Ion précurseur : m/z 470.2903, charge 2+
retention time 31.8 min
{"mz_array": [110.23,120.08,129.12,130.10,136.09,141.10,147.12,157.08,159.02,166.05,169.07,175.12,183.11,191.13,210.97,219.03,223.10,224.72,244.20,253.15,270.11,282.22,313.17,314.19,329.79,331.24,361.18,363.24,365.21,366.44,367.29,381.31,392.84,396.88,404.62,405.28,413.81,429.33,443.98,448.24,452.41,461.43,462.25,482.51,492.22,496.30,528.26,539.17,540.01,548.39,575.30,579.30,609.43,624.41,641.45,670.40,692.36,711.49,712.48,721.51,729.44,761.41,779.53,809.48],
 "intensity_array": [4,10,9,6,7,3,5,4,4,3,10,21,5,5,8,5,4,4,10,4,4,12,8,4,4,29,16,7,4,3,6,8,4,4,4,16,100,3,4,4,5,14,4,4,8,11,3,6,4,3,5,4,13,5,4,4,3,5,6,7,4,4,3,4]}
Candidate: IPALVDRR
ID confidence: 80%
Next best: something unlisted (20%)
Assigned peaks: 175.12 (y1), 331.24 (y2), 729.44 (y6), 413.81 (y7²⁺), 282.22 (b3), 609.43 (b6), 157.08 (y1-H2O), 313.17 (y2-H2O), 528.26 (y4-NH3), 711.49 (y6-H2O), 809.48 (y7-NH3), 183.11 (a2), 367.29 (a4), 461.43 (parent-H2O²⁺)

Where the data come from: The study's record names Rhizobium sp. Leaf68 and Sphingomonas sp. Leaf257. Peptides were generated by digestion with trypsin. Instrument: Orbitrap Fusion; fragmentation: HCD. Expect fragment mass errors of up to 0.5 m/z.